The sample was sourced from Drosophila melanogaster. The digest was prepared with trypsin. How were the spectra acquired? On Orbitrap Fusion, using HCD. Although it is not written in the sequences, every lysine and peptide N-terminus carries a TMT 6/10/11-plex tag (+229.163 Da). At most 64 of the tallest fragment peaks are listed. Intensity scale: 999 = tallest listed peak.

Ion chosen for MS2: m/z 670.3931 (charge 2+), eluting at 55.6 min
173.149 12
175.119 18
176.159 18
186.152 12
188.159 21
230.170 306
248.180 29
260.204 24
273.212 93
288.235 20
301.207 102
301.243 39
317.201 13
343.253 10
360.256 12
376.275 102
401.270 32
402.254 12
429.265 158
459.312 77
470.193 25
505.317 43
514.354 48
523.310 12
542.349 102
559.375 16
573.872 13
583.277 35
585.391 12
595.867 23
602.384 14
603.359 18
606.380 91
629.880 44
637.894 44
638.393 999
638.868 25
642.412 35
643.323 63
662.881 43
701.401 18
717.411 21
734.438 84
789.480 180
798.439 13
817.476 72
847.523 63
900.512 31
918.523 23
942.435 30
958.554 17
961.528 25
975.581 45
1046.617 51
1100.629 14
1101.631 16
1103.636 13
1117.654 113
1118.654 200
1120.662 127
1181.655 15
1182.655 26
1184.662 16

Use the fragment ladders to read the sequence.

From precursor m/z 670.3931 and charge 2+, the neutral mass comes to 1338.772 Da.

y series from the C-terminal end, starting value H2O + H+ (19.018):
y1 376.275: +357.257 = K(+229.16)
y2 523.310: +147.035 = M(+15.99)
y4 798.439: +275.129 = a mass that would fit F + Q
How far from the last y ion to MH+? 541.34 = an unresolved gap

Beginning at a proton (1.007), read the b ions from the N-terminus:
b1 301.207: +300.200 = A with the terminal +229.16
b2 429.265: +128.058 = Q
b3 542.349: +113.084 = L/I
b5 817.476: +275.127 = a mass that would fit F + Q
Spacing between the final b ion and MH+ minus water: 504.29 = a mass that would fit K(+229.16) + M(+15.99)

Putting the steps together: AQL[275.127]M(+15.99)K. This is not a full sequence. I and L are not distinguished.

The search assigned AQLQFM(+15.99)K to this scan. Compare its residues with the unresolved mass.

QF weighs 275.127, for the gap of 275.127.
Its calculated mass is 1338.774 Da, and the precursor gives 1338.772.

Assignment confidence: 95%
Ion assignments:
- y1, 376.275
- y2, 523.310
- y4, 798.439
- b1, 301.207
- b2, 429.265
- b3, 542.349
- b5, 817.476
- y2-CH4SO, 459.312
- y3-CH4SO, 606.380
- y4-CH4SO, 734.438
- y5-CH4SO, 847.523
- y6-CH4SO, 975.581
- b6-CH4SO, 900.512
- a1, 273.212
- a2, 401.270
- a3, 514.354
- a5, 789.480
- p-CH4SO²⁺, 638.393
- tag ion, 230.170